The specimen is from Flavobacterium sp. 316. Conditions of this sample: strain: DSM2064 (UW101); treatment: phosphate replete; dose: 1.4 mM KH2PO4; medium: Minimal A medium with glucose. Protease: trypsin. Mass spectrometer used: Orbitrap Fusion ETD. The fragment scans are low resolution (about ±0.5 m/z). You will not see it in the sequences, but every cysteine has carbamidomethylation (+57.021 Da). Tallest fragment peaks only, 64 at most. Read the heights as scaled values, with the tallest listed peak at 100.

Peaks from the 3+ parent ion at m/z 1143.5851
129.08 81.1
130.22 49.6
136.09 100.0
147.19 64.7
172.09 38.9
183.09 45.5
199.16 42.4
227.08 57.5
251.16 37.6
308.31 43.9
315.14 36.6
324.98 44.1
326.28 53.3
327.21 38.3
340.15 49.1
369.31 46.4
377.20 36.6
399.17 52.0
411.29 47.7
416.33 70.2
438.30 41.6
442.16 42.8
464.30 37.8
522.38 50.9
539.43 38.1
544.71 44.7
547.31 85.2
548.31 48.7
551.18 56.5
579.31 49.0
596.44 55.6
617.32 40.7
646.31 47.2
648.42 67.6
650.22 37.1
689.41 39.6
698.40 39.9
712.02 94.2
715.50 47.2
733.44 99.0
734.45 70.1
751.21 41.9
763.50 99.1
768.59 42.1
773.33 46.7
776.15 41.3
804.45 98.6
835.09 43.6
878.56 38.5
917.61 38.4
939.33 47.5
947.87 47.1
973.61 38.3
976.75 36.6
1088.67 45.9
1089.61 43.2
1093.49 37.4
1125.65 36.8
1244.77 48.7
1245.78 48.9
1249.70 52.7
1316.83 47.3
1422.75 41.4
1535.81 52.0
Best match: IKGLHVEPIDYGNVPGCTYATPEIASVGLTEK, strong, 90%
Modified residues: only the fixed ones
Mass error: +0.0 ppm
Intensity explained: 29%
Bonds covered: 10 of 31
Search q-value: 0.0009
Order not fixed by the main ion series: I1-V6, E7-V14, P15-A20, T21-E23, G28-L29, T30-E31
Fragment ions:
imm(Y): 136.09
y7: 733.44
y8: 804.45
y5: 547.31
y1-H2O: 129.08
b6: 648.42
y1: 147.19
b14: 1535.81
y12: 1244.77
y6: 646.31
y18(2+): 947.87
b14(2+): 768.59
y9: 917.61
b20(2+): 1093.49
y3: 377.20